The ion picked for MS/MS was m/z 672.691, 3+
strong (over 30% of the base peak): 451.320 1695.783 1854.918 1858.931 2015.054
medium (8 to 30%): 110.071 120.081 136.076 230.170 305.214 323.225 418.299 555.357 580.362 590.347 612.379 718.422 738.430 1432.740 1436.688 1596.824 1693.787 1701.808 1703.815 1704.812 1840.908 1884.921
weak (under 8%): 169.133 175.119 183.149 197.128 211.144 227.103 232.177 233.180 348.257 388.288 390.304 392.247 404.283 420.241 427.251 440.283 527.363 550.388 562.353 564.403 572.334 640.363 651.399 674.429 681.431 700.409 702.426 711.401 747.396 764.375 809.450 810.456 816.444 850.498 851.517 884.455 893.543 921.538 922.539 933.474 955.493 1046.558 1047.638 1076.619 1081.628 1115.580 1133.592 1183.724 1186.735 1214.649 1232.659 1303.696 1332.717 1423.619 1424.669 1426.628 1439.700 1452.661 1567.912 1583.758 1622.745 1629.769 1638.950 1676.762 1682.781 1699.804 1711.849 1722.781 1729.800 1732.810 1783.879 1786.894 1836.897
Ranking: unknown
Measured neutral mass: 2015.051 Da

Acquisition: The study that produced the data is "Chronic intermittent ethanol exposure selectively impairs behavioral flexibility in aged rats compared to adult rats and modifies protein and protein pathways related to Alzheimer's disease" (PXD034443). Organism of origin: Rattus norvegicus. Experimental condition: material: hippocampus; time: aged (70 weeks old at start); tmt mix: ethanol gavage and water gavage rats; fraction: 2. Digestion of the proteins employed trypsin. The instrument used was Q Exactive HF.